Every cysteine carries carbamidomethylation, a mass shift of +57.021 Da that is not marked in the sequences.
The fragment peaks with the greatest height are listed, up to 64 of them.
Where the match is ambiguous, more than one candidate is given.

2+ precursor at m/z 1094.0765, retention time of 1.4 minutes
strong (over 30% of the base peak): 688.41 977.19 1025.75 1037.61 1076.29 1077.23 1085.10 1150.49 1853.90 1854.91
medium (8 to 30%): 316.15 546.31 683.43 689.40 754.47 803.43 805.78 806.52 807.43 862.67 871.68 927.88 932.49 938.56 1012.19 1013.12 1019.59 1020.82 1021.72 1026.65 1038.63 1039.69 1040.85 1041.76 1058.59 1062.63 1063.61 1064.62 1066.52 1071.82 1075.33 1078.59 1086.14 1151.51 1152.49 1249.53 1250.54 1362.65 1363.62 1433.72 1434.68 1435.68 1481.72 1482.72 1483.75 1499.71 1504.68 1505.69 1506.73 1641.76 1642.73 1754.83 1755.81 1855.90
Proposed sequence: HPVVIHAALVSMEDELLGEK 0.99
Precursor error: -1.0 ppm
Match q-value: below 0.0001
Measured neutral mass: 2186.138 Da
Residues the ladder does not order: S11-M12, E15-K20
Identified fragments: b3-H2O or y3-NH3 at 316.15, b5 at 546.31, b6 at 683.43, y6 at 688.41, y6+i at 689.40, b7 at 754.47, y7 at 803.43, y8 at 932.49, b9 at 938.56, y18^2 at 977.19, b10-H2O at 1019.59, y19^2 at 1025.75, b10 at 1037.61, b10+i at 1038.63, precursor-H2O^2 at 1085.10, y10 at 1150.49, y10+i at 1151.51, y11 at 1249.53, y11+i at 1250.54, y12 at 1362.65, y12+i at 1363.62, y13 at 1433.72, y13+i at 1434.68, b14-H2O at 1481.72, b14-H2O+i at 1482.72, b14 at 1499.71, y14 at 1504.68, y14+i at 1505.69, y15 at 1641.76, y15+i at 1642.73, y16 at 1754.83, y16+i at 1755.81, y17 at 1853.90

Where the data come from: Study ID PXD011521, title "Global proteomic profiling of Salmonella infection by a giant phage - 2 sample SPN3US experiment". Enzymatic digestion was performed using trypsin. Run on LTQ Orbitrap Velos. Fragments were measured at unit resolution, so match them within 0.5 m/z.